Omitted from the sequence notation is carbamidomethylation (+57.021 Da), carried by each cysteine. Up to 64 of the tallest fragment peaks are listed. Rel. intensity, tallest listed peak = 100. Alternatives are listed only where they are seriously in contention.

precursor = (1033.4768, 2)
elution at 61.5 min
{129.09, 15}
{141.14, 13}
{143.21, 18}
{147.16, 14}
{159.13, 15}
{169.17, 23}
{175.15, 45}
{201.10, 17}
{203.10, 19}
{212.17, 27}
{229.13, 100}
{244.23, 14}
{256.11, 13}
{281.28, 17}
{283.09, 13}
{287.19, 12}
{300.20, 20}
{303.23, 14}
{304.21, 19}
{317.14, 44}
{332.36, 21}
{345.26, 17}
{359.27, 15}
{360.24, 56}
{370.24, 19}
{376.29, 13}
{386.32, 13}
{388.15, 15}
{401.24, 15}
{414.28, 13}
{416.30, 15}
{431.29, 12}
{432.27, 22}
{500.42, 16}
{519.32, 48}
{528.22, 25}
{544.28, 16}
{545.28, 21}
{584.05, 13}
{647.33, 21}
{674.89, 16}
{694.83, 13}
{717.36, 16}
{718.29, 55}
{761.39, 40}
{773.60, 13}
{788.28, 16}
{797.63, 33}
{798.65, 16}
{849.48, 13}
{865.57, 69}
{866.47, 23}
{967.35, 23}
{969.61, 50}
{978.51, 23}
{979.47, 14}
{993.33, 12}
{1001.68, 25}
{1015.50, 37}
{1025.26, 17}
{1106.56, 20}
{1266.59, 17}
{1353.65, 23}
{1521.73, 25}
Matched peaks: 175.15 y1 | 304.21 y2 | 432.27 y3 | 519.32 y4 | 647.33 y5 | 718.29 y6 | 865.57 y7 | 978.51 y8 | 1106.56 y9 | 1266.59 y10 | 1353.65 y11 | 1521.73 y13 | 761.39 y13²⁺ | 229.13 b2 | 360.24 b3 | 431.29 b4 | 545.28 b5 | 287.19 y2-NH3 | 414.28 y3-H2O | 528.22 b5-NH3 | 201.10 a2 | 866.47 y7+i | 979.47 y8+i
Proposed peptides:
* VEMANPASCQLFAQSQER 99%
Mods: only the fixed ones; Error: +1.6 ppm; Matched intensity: 49%; Precursor neutral mass: 2064.939 Da

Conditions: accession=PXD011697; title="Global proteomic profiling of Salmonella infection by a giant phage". Sample details: organism: Salmonella enterica serovar Typhimurium; material: cells; medium: M9CA medium with glucose. The proteins were cleaved with trypsin. Instrument used: Orbitrap Fusion Lumos. Fragment tolerance: 0.5 m/z.